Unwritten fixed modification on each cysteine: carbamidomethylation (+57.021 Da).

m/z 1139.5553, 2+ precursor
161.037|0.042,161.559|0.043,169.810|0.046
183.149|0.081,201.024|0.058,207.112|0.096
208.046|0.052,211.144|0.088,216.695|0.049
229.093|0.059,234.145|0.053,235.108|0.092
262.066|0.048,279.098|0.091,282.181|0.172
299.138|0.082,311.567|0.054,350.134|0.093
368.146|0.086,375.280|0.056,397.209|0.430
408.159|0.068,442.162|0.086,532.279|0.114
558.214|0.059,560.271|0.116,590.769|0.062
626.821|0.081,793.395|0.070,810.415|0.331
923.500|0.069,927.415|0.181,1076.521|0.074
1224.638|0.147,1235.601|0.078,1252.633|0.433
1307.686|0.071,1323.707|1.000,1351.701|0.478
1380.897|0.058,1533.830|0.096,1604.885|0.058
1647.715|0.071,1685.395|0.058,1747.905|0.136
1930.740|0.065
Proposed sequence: RVYLYDLTNNVPLADYYAD (strong)
Matched intensity: 67%; Backbone bonds with an ion: 6 of 18; From protein: Hypothetical lipoprotein (Fjoh_0823, A5FLQ8); Protein positions: 399-417; Precursor neutral mass: 2277.096 Da; Peptide ends: one end was not made by the enzyme; Residues whose order the peaks leave open: R1-D6, T8-N10, P12-D15, Y17-D19
Peak assignments:
161.037|0.042 "unknown",161.559|0.043 "unknown",169.810|0.046 "unknown"
183.149|0.081 "unknown",201.024|0.058 "unknown",207.112|0.096 "unknown"
208.046|0.052 "unknown",211.144|0.088 "unknown",216.695|0.049 "unknown"
229.093|0.059 "unknown",234.145|0.053 "unknown",235.108|0.092 "unknown"
262.066|0.048 "unknown",279.098|0.091 "unknown",282.181|0.172 "int PLA"
299.138|0.082 "unknown",311.567|0.054 "unknown",350.134|0.093 "y3-H2O"
368.146|0.086 "y3",375.280|0.056 "unknown",397.209|0.430 "int PLAD"
408.159|0.068 "unknown",442.162|0.086 "int DYY",532.279|0.114 "unknown"
558.214|0.059 "unknown",560.271|0.116 "int PLADY",590.769|0.062 "unknown"
626.821|0.081 "b10²⁺",793.395|0.070 "b6-NH3",810.415|0.331 "b6"
923.500|0.069 "b7",927.415|0.181 "y8",1076.521|0.074 "unknown"
1224.638|0.147 "a10",1235.601|0.078 "b10-NH3",1252.633|0.433 "b10"
1307.686|0.071 "unknown",1323.707|1.000 "a11",1351.701|0.478 "b11"
1380.897|0.058 "unknown",1533.830|0.096 "unknown",1604.885|0.058 "unknown"
1647.715|0.071 "unknown",1685.395|0.058 "unknown",1747.905|0.136 "b15"
1930.740|0.065 "unknown"

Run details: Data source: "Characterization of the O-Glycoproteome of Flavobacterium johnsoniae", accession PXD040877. Sampled organism(s): Flavobacterium johnsoniae UW101. Sample conditions: strain: UW101; extract: SDS-PAGE gel bands, trypsin digest. Protein cleavage by trypsin. Instrument for these spectra: Orbitrap Fusion Lumos.